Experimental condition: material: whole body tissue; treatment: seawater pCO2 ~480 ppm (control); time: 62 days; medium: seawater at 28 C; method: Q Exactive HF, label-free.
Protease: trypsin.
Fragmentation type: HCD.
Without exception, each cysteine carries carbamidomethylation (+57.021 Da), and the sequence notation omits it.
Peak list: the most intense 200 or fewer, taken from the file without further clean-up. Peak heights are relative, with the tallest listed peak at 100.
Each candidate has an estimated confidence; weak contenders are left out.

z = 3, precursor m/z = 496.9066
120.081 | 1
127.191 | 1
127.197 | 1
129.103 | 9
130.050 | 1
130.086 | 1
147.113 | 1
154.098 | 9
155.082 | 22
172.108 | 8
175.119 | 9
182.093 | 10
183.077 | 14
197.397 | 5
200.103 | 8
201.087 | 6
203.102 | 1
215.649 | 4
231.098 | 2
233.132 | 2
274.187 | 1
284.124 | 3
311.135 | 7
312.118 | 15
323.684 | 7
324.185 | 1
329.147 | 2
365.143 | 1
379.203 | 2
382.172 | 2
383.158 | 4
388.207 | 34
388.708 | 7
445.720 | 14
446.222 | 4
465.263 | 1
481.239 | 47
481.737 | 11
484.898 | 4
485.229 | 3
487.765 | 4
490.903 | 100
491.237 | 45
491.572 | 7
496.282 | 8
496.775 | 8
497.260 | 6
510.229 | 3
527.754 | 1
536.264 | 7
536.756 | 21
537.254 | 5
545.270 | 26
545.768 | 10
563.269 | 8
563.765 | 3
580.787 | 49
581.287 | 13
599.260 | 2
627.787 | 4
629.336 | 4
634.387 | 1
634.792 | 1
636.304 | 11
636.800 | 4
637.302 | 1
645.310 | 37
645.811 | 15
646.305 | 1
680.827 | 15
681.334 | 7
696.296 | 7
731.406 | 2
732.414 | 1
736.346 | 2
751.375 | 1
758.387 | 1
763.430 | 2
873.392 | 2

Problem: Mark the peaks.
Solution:
a2	172.108
y1	175.119
b2-H2O	182.093
b2-NH3	183.077
b2	200.103
int AE	201.087
y3++	215.649
y2	274.187
b3-H2O	311.135
b3-NH3	312.118
y5++	323.684
y5++ iso1	324.185
b3	329.147
y6-H2O++	379.203
b4-H2O	382.172
b4-NH3	383.158
y6++	388.207
y6++ iso1	388.708
y7++	445.720
y7++ iso1	446.222
y8++	481.239
y8++ iso1	481.737
precursor-H2O+++	490.903
precursor-H2O+++ iso1	491.237
precursor-H2O+++ iso2	491.572
b5-H2O	510.229
y9-H2O++	536.264
y9-NH3++	536.756
y9-NH3++ iso1	537.254
y9++	545.270
y9++ iso1	545.768
y10++	580.787
y10++ iso1	581.287
b11-H2O++	599.260
y5-NH3	629.336
y11-H2O++	636.304
y11-H2O++ iso1	636.800
y11-H2O++ iso2	637.302
y11++	645.310
y11++ iso1	645.811
y12++	680.827
y12++ iso1	681.334
b7-H2O	696.296
y6-NH3	758.387

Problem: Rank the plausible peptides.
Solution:
1. QAEAQADESERVR - 0.99

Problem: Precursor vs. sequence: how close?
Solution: From the calculated m/z, 496.9061, an error of +1.0 ppm follows.

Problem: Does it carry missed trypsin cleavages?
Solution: Uncut after R11; total 1.

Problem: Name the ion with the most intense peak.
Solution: Ion precursor-H2O+++ is the peak at m/z 490.903: the whole peptide after loss of water.

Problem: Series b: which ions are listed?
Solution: b2 and b3.